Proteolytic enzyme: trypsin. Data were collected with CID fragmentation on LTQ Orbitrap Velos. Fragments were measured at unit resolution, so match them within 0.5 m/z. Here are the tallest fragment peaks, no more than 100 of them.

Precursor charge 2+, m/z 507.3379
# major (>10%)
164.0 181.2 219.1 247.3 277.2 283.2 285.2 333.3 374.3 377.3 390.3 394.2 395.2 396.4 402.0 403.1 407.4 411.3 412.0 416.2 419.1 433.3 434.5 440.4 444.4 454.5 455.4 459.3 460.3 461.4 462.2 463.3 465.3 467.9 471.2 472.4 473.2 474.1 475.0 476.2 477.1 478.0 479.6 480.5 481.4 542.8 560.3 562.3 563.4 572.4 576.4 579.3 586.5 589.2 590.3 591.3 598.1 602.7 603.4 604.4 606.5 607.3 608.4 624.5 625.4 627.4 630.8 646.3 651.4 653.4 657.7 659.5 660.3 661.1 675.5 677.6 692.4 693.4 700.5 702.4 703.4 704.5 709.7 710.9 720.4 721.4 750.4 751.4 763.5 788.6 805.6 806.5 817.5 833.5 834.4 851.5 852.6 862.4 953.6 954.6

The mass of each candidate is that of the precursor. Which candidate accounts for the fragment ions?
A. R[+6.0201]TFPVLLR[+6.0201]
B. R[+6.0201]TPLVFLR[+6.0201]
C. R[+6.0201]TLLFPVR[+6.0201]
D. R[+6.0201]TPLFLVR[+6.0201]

Answer: A

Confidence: 0.99
Labelled peaks: 181.2 y1+, 407.4 y3+, 603.4 y5+, 750.4 y6+, 851.5 y7+, 411.3 b3+, 607.3 b5+, 720.4 b6+, 833.5 b7+, 164.0 y1-NH3+, 394.2 b3-NH3+, 590.3 b5-NH3+, 702.4 b6-H2O+, 604.4 y5+ iso1, 608.4 b5+ iso1, 721.4 b6+ iso1, 751.4 y6+ iso1, 834.4 b7+ iso1, 852.6 y7+ iso1